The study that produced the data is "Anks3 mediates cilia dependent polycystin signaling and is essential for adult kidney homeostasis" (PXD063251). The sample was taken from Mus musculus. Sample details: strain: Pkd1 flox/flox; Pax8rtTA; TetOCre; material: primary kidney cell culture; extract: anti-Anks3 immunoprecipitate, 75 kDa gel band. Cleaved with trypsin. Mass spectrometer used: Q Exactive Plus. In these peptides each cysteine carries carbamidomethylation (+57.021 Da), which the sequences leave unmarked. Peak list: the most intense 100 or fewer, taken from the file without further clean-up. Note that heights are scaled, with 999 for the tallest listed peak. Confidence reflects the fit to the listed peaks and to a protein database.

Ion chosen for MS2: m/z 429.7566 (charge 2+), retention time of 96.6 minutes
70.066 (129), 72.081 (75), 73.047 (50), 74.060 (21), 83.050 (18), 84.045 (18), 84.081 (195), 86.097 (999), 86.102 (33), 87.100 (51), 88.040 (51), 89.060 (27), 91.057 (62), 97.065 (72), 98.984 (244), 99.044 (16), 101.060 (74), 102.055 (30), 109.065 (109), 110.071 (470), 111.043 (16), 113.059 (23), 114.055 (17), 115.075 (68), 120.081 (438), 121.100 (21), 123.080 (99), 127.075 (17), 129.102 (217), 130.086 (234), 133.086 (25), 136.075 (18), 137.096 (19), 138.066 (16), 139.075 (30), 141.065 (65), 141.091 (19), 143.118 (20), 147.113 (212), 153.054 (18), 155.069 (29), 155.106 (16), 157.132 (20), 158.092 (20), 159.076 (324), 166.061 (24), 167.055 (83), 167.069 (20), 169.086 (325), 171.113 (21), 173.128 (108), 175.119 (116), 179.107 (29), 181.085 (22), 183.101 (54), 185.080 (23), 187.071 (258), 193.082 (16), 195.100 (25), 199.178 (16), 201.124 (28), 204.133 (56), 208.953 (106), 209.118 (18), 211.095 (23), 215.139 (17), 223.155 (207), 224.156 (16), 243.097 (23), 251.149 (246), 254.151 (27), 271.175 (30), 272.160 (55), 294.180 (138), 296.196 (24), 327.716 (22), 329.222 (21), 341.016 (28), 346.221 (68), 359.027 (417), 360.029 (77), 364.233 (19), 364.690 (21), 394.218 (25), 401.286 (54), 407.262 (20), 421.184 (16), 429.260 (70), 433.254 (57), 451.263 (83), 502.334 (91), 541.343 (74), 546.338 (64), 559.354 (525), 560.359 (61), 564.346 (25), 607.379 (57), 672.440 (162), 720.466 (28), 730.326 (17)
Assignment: DALGTLLR, high
Formula: C37H67N11O12
Error: +1.8 ppm
Residues the ladder does not order: D1-A2
Fragment matches: 74.060 [immonium T], 86.097 [immonium L/I], 87.100 [immonium L/I isotope], 88.040 [a1], 158.092 [y1-NH3], 159.076 [a2], 175.119 [y1], 187.071 [b2], 271.175 [y2-NH3], 272.160 [a3], 327.716 [y6-H2O(2+)], 401.286 [y3], 502.334 [y4], 541.343 [y5-H2O], 559.354 [y5], 560.359 [y5 isotope], 672.440 [y6]